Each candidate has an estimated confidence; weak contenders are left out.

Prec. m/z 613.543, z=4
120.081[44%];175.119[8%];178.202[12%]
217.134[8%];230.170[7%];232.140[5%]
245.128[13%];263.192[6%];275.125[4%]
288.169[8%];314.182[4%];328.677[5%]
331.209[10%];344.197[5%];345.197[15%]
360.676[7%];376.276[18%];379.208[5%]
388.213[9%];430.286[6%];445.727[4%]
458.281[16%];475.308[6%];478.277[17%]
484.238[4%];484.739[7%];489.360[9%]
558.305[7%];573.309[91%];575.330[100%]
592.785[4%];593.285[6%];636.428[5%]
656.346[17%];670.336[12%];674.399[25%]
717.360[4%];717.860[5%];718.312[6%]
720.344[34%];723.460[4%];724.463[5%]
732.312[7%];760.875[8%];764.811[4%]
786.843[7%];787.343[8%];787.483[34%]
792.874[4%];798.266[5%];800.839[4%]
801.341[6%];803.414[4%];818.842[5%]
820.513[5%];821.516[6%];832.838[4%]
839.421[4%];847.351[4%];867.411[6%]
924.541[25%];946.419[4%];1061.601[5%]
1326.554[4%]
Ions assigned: 175.119 = y1 +R | 232.140 = y2 +G | 331.209 = y3 +V | 478.277 = y4 +F | 575.330 = y5 +P | 288.169 = y5²⁺ | 674.399 = y6 +V | 787.483 = y7 +L | 924.541 = y8 +H | 1061.601 = y9 +H | 792.874 = y13²⁺ | 345.197 = b1 +(tmt)-D | 458.281 = b2 +I | 573.309 = b3 +D | 720.344 = b4 +M(ox) | 867.411 = b5 +F | 832.838 = b11²⁺ | 314.182 = y3-NH3 | 558.305 = y5-NH3 | 760.875 = y13-CH4SO²⁺ | 656.346 = b4-CH4SO | 803.414 = b5-CH4SO | 1326.554 = b9-CH4SO | 430.286 = a2 | 839.421 = a5 | 217.134 = internal PF-CO | 245.128 = internal PF | 275.125 = internal HH | 344.197 = internal VPF | 120.081 = immonium F | 230.170 = cleaved tag
Sequences that fit:
  (tmt)-DIDM(ox)FSM(ox)C(cam)EHHLVPFVGR, 0.99
Mods: a TMT 6/10/11-plex tag on the N-terminus, oxidation on M4, oxidation on M7 and carbamidomethylation on C8
Formula: C104[13C]4H164N27[15N]O31S3
Calculated monoisotopic mass: 2450.1384 Da
Matched intensity: 72%
Cleavages seen: 14 of 17
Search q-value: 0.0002
Source protein: GTP cyclohydrolase 1 (Gch1, Q05915)
Another precursor seems to contribute: (tmt)-SHSEPAEFSAQLDPSFIK(tmt), charge 4, m/z 612.83; its peaks: 376.276 = y1 | 489.360 = y2 | 636.428 = y3 | 670.336 = b4 | 723.460 = y4 | 820.513 = y5

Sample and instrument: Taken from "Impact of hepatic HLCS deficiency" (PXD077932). The sample originates from Mus musculus. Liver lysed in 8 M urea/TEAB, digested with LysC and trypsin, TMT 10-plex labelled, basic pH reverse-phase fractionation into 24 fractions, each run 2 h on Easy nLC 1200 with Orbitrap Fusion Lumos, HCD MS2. Conditions of this sample: run type: fraction series; material: liver; genotype: Hlcs floxed; time: 24 h fasted; tmt mix: eGFP-injected control and iCre-injected Hlcs liver knockout; fraction: 1. The protease used was trypsin. Acquired on Orbitrap Fusion Lumos with HCD.